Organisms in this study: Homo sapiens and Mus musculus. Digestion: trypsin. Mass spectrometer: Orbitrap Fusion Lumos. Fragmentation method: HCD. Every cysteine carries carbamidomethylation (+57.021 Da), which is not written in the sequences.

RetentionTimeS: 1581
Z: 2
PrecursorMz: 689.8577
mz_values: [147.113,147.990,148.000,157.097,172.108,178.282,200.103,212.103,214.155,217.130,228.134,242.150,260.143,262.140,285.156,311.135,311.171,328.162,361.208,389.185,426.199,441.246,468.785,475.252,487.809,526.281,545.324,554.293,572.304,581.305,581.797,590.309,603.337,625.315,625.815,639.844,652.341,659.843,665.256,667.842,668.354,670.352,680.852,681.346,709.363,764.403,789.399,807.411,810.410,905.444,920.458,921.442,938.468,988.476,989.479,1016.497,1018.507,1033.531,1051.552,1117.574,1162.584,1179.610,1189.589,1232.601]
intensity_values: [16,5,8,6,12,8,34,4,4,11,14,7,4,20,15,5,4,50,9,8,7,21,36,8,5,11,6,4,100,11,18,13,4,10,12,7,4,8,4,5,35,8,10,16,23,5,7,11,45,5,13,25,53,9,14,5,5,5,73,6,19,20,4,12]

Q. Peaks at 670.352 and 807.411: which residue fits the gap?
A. The gap equals 137.059 and corresponds to histidine (H), which has a residue mass of 137.059.

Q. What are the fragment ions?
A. 572.304 = y5, 1051.552 = y9, 938.468 = y8, 328.162 = b3, 810.410 = y7, 200.103 = b2, 921.442 = y8-17, 709.363 = y6, 441.246 = b4, 262.140 = y2, 1179.610 = y10, 1162.584 = y10-17, 581.797 = y10-17(2+), 681.346 = precursor-17(2+), 147.113 = y1, 228.134 = int. VQ, 590.309 = y10(2+), 920.458 = y8-18, 1232.601 = b11, 172.108 = a2, 807.411 = b7, 526.281 = y9(2+), 581.305 = y10-18(2+), 680.852 = precursor-18(2+), 361.208 = y3, 670.352 = b6, 475.252 = y4, 789.399 = b7-18, 639.844 = y11(2+), 426.199 = int. PNVD, 242.150 = int. QL, 1117.574 = b10, 311.135 = b3-17, 1018.507 = b9, 554.293 = y5-18, 214.155 = int. QL-28, 652.341 = b6-18, 212.103 = int. PN, 311.171 = int. PNV

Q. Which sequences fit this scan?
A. (carb)-GVQLQTHPNVDK (fairly confident, 85%)

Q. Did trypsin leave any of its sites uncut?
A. No.

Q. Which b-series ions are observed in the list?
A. b2, b3, b4, b6, b7, b9, b10 and b11.

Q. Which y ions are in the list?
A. y1, y2, y3, y4, y5, y6, y7, y8, y9, y10 and y11.

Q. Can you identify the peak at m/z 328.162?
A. It is b3 at m/z 328.162: the first 3 residues (GVQ), charge 1+.